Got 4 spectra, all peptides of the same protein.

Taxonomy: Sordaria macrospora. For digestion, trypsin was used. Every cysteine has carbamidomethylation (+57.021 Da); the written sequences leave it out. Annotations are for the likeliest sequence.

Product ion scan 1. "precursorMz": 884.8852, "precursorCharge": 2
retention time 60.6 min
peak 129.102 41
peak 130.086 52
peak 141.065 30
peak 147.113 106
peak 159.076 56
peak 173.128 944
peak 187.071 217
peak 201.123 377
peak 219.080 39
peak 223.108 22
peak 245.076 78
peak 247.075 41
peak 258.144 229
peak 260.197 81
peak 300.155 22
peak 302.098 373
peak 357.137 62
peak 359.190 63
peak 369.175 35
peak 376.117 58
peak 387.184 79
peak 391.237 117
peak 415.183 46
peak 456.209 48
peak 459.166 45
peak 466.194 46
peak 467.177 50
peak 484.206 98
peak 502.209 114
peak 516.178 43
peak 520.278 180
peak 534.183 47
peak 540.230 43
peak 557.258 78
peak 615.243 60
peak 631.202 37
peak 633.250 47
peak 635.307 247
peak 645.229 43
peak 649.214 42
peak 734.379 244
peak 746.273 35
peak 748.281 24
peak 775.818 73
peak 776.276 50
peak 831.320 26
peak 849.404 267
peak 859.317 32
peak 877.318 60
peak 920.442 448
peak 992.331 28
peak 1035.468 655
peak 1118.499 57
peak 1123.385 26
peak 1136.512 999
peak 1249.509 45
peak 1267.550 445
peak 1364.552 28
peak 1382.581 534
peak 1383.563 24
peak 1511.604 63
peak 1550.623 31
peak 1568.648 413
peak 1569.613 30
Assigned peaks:
mz,ion
147.113,y1 +K
260.197,y2 +I
391.237,y3 +M
520.278,y4 +E
635.307,y5 +D
734.379,y6 +V
849.404,y7 +D
920.442,y8 +A
1035.468,y9 +D
1136.512,y10 +T
1267.550,y11 +M
1382.581,y12 +D
1511.604,y13 +E
1568.648,y14 +G
201.123,b2 +SL
258.144,b3 +G
387.184,b4 +E
502.209,b5 +D
633.250,b6 +M
129.102,y1-H2O
130.086,y1-NH3
1118.499,y10-H2O
1364.552,y12-H2O
1550.623,y14-H2O
775.818,y14-H2O²⁺
369.175,b4-H2O
484.206,b5-H2O
615.243,b6-H2O
831.320,b8-H2O
173.128,a2
359.190,a4
159.076,internal GE-CO
187.071,internal GE
219.080,internal DM-CO
245.076,internal ED
247.075,internal DM
300.155,internal LGE
302.098,internal GED
376.117,internal EDM
415.183,internal LGED
Putative peptide: SLGEDMTDADVDEMIK (99%)

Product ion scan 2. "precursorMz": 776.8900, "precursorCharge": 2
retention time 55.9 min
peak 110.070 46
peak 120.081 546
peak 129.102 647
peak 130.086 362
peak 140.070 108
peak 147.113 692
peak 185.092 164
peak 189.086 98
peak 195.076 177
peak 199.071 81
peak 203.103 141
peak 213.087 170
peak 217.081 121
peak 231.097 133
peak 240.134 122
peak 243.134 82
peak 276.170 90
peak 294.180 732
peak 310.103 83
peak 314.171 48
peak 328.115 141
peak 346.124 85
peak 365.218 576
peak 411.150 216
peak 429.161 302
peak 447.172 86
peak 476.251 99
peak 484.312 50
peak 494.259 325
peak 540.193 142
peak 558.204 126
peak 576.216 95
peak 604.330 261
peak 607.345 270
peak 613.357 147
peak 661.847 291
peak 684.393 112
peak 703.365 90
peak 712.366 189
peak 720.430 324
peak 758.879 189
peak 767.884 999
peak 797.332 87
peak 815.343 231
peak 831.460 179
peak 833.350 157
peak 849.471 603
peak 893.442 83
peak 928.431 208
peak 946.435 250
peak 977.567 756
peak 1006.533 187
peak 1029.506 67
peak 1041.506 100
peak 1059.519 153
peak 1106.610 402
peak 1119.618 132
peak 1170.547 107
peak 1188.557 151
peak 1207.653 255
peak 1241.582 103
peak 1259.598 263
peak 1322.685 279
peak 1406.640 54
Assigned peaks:
mz,ion
147.113,y1 +K
294.180,y2 +F
365.218,y3 +A
494.259,y4 +E
607.345,y5 +L
720.430,y6 +L
849.471,y7 +E
977.567,y8 +K
1106.610,y9 +E
1207.653,y10 +T
604.330,y10²⁺
1322.685,y11 +D
661.847,y11²⁺
712.366,y12²⁺ +T
231.097,b2 +ET
346.124,b3 +D
447.172,b4 +T
576.216,b5 +E
833.350,b7 +KE
946.435,b8 +L
1059.519,b9 +L
1188.557,b10 +E
1259.598,b11 +A
129.102,y1-H2O
130.086,y1-NH3
276.170,y2-H2O
476.251,y4-H2O
831.460,y7-H2O
703.365,y12-H2O²⁺
213.087,b2-H2O
328.115,b3-H2O
429.161,b4-H2O
558.204,b5-H2O
815.343,b7-H2O
928.431,b8-H2O
1041.506,b9-H2O
1170.547,b10-H2O
1241.582,b11-H2O
203.103,a2
767.884,p-H2O²⁺
189.086,internal TD-CO
199.071,internal TD-H2O
217.081,internal TD
243.134,internal EL
314.171,internal LEA
484.312,internal KELL
120.081,Imm-F
Putative peptide: ETDTEKELLEAFK (99%)

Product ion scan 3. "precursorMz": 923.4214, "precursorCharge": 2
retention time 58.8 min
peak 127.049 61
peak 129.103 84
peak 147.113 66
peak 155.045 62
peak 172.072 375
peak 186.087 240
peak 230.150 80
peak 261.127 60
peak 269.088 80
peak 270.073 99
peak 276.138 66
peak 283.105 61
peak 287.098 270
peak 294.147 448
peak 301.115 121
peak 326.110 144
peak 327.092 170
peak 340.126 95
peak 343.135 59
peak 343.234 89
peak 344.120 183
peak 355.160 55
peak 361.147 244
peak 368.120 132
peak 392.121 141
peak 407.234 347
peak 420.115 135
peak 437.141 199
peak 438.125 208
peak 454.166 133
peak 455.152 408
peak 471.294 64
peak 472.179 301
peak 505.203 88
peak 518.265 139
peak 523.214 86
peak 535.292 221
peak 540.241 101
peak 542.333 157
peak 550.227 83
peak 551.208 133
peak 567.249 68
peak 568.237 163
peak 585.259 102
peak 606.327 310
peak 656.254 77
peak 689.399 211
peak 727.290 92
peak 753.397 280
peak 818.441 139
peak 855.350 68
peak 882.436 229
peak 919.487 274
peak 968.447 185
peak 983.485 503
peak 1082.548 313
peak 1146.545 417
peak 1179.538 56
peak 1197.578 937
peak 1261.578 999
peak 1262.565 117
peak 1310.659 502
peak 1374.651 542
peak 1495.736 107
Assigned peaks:
mz,ion
147.113,y1 +K
294.147,y2 +M[+15.9949]
407.234,y3 +I
535.292,y4 +Q
606.327,y5 +A
753.397,y6 +F
882.436,y7 +E
983.485,y8 +T
1146.545,y9 +Y
1261.578,y10 +D
1374.651,y11 +I
172.072,b2 +NG
287.098,b3 +D
344.120,b4 +G
472.179,b5 +Q
585.259,b6 +I
129.103,y1-H2O
230.150,y2-CH4SO
276.138,y2-H2O
343.234,y3-CH4SO
471.294,y4-CH4SO
518.265,y4-NH3
542.333,y5-CH4SO
689.399,y6-CH4SO
818.441,y7-CH4SO
919.487,y8-CH4SO
1082.548,y9-CH4SO
1197.578,y10-CH4SO
1310.659,y11-CH4SO
1495.736,y13-CH4SO
155.045,b2-NH3
269.088,b3-H2O
270.073,b3-NH3
326.110,b4-H2O
327.092,b4-NH3
454.166,b5-H2O
455.152,b5-NH3
567.249,b6-H2O
568.237,b6-NH3
186.087,internal GQ
261.127,internal IM[+15.9949]
301.115,internal DGQ
Putative peptide: NGDGQIDYTEFAQIM[+15.9949]K (99%)

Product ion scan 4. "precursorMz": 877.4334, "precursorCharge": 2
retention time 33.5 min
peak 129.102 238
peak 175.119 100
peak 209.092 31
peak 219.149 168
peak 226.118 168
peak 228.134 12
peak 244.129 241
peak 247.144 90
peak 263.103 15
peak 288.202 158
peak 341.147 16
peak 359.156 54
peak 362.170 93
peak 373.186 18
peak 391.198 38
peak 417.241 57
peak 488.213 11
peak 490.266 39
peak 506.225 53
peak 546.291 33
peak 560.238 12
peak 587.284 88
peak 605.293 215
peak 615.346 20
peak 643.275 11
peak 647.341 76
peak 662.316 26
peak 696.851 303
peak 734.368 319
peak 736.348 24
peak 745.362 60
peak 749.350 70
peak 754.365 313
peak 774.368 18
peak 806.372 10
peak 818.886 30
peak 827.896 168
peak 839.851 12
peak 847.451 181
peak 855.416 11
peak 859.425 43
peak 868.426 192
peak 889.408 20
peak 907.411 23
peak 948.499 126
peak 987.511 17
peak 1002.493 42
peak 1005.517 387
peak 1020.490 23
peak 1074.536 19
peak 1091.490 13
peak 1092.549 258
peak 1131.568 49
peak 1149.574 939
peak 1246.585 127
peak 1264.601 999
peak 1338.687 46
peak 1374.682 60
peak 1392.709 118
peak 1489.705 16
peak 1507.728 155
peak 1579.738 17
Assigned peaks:
mz,ion
175.119,y1 +R
288.202,y2 +L
417.241,y3 +E
546.291,y4 +E
647.341,y5 +T
734.368,y6 +S
847.451,y7 +I
948.499,y8 +T
1005.517,y9 +G
1092.549,y10 +S
1149.574,y11 +G
1264.601,y12 +D
1392.709,y13 +K
696.851,y13²⁺
1507.728,y14 +D
754.365,y14²⁺
827.896,y15²⁺ +F
247.144,b2 +VF
362.170,b3 +D
490.266,b4 +K
605.293,b5 +D
662.316,b6 +G
749.350,b7 +S
806.372,b8 +G
907.411,b9 +T
1020.490,b10 +I
1579.738,b15
987.511,y9-H2O
1074.536,y10-H2O
1131.568,y11-H2O
1246.585,y12-H2O
1374.682,y13-H2O
1489.705,y14-H2O
745.362,y14-H2O²⁺
818.886,y15-H2O²⁺
587.284,b5-H2O
889.408,b9-H2O
1002.493,b10-H2O
219.149,a2
868.426,p-H2O²⁺
244.129,internal DK
263.103,internal FD
359.156,internal DKD
391.198,internal FDK
506.225,internal FDKD
Putative peptide: VFDKDGSGTISTEELR (99%)

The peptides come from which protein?
Calmodulin (SMACR_07478, A0A8S8ZKJ6).

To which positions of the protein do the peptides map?
ETDTEKELLEAFK (82-94), VFDKDGSGTISTEELR (95-110), SLGEDMTDADVDEMIK (115-130), NGDGQIDYTEFAQIMK (135-150).

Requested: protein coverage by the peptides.
Residue count: 61 covered of 150 total (41%).